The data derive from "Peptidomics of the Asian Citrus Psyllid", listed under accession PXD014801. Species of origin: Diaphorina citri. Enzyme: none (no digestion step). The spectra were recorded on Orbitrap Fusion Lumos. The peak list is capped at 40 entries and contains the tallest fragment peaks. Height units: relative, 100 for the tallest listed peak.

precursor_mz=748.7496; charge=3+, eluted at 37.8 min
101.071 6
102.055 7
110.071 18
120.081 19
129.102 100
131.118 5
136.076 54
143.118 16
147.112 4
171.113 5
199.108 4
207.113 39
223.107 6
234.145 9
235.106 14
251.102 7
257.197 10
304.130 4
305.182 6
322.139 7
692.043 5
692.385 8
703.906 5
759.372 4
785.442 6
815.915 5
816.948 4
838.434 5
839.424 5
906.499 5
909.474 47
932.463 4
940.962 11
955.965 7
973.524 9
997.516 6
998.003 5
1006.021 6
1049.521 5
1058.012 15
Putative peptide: GIKKPQERGDLIAYLEQASK [90%]
PTMs: none
Chemical formula: C99H166N28O31
Calculated mass: 2243.2274 Da
Mass error: -0.2 ppm
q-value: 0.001
Protein match: Cytochrome c (LOC103507048, A0A1S3CX88)
Location: 89-108
Measured neutral mass: 2243.227 Da
Stretches of unproven order: G1-I2, K4-I12, L15-E16
Peak labels: y1 147.11, y2 234.15, y3 305.18, y7 838.43, y8 909.47, y17(2+) 973.52, b2 171.11, b13(2+) 703.91, b14(2+) 785.44, b16(2+) 906.50, y1-H2O 129.10, a2 143.12, immonium Q 101.07, immonium E 102.06, immonium Y 136.08